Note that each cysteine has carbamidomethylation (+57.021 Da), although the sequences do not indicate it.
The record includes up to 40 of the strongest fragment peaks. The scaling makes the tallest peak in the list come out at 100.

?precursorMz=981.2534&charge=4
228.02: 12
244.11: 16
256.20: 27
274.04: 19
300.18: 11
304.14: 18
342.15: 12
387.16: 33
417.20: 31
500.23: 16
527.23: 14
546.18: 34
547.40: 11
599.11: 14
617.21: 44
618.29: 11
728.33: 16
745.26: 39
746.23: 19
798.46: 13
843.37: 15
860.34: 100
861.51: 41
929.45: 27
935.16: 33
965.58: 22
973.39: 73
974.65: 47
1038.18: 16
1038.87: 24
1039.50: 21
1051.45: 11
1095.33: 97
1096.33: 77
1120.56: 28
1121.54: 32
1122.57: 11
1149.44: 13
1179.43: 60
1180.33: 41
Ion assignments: 304.14 y2, 417.20 y3, 546.18 y4, 617.21 y5, 745.26 y6, 860.34 y7, 973.39 y8, 1120.56 y9, 274.04 b3, 387.16 b4, 500.23 b5, 798.46 b8, 1038.87 b19(2+), 1095.33 b20(2+), 935.16 b26(3+), 728.33 y6-NH3, 843.37 y7-NH3, 300.18 b6(2+) or y5-H2O(2+), 1179.43 y31(3+) or b22(2+), 618.29 y5 isotope, 746.23 y6 isotope, 861.51 y7 isotope
Putative peptide: DSALIVQAIHQENVTTAHFIPAMLNSFLDQAEIER
Certainty: very likely
Precursor error: +2.9 ppm
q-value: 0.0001

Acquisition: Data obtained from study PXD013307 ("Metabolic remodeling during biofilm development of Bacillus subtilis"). Species: Bacillus subtilis subsp. subtilis NCIB 3610 = ATCC 6051 = DSM 10. Sample details: strain: NCIB 3610; material: pellicle biofilm cells; time: 28 h. The protein sample was treated with trypsin for digestion. The fragments were produced by HCD. The fragment scans are low resolution (about ±0.5 m/z).